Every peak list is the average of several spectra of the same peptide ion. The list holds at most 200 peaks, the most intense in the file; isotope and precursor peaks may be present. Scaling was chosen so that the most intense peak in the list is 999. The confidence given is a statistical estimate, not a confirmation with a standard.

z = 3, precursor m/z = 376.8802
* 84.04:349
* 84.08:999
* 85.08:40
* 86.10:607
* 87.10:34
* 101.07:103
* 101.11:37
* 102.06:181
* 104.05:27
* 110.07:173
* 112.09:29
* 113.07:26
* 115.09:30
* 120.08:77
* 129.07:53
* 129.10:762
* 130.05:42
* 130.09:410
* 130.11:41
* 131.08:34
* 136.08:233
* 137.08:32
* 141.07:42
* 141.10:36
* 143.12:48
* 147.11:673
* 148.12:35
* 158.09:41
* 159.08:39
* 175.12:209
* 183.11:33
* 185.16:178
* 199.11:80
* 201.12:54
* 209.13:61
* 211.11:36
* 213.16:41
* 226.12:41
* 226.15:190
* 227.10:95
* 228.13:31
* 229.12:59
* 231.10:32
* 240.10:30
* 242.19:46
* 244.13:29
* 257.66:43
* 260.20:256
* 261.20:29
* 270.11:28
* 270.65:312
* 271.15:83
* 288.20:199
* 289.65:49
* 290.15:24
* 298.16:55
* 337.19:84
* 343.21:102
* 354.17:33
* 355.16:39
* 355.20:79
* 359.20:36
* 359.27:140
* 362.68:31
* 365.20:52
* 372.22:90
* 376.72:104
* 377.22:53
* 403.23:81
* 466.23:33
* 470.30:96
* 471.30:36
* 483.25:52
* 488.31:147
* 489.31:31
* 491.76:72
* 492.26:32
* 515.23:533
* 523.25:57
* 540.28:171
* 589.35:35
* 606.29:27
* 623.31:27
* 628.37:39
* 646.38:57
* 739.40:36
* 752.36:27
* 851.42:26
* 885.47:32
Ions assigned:
84.04 immonium E-H2O
84.08 immonium K-NH3
85.08 immonium K-NH3 iso1
86.10 immonium L/I
87.10 immonium L/I iso1
101.07 immonium Q
101.11 a1
102.06 immonium E
129.10 y1-H2O
130.09 y1-NH3
130.11 y1-H2O iso1
147.11 y1
148.12 y1 iso1
209.13 b2-NH3
226.15 b2
242.19 y2-H2O
260.20 y2
261.20 y2 iso1
337.19 b3-H2O
355.16 internal PEQ
355.20 b3
359.27 y3
466.23 b4-NH3
470.30 y4-H2O
471.30 y4-H2O iso1
483.25 b4
488.31 y4
489.31 y4 iso1
491.76 b9++
492.26 b9++ iso1
523.25 b5-NH3
589.35 y5
623.31 b6-H2O
628.37 y6-H2O
646.38 y6
752.36 b7-H2O
851.42 b8-H2O
885.47 y8-H2O
Proposed peptide: KPEQGTEVLK
How sure: 0.99
Alternative assignments: none found
Elemental formula: C49H85N13O17 | Calculated mass: 1127.6186 Da | Share of listed intensity explained: 60% | Protein: Phosphate-binding protein PstS (pstS, P0AG82) | Order not fixed by the main ion series: K1-P2

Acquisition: The sample analysed here came from Escherichia coli. Fragmentation was done with HCD.